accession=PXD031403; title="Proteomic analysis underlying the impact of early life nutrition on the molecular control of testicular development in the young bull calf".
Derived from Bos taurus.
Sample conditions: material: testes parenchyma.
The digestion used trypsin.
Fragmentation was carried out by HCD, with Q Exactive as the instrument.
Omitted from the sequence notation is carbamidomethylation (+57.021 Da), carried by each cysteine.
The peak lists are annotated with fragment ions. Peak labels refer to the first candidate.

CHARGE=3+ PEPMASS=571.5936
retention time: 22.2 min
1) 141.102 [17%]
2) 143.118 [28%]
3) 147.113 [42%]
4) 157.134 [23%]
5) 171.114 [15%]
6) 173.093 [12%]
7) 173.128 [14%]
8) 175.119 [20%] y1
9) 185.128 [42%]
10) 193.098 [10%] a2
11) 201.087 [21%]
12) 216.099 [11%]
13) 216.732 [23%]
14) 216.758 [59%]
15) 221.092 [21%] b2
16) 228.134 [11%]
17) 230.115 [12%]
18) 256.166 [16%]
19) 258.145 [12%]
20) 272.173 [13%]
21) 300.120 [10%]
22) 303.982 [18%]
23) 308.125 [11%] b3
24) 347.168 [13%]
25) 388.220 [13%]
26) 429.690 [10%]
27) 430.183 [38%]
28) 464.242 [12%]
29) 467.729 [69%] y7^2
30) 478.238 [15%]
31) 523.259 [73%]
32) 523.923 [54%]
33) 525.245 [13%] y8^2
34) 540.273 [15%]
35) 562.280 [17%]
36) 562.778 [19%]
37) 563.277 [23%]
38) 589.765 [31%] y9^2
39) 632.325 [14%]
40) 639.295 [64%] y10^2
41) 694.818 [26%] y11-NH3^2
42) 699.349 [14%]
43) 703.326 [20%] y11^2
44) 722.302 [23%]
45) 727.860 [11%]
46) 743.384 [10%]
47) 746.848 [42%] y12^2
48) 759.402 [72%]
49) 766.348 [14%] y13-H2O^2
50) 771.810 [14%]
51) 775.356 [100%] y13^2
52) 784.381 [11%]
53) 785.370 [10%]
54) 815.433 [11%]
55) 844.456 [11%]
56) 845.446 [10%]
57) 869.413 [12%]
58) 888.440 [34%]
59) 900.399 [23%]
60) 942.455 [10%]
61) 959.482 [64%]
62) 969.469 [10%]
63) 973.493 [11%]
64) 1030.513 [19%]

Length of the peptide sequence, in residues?
Its length is 14 residues.

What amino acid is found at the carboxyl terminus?
Arginine [R].

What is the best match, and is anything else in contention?
  YGSQVEDQRECVSR, probability 0.99

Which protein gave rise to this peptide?
Insulin-like growth factor 1 receptor (IGF1R, Q05688), residues 142 to 155; the same sequence is also encoded elsewhere (other genes: 1).

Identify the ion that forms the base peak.
It is y13^2 at m/z 775.356: the last 13 residues (GSQVEDQRECVSR), charge 2+.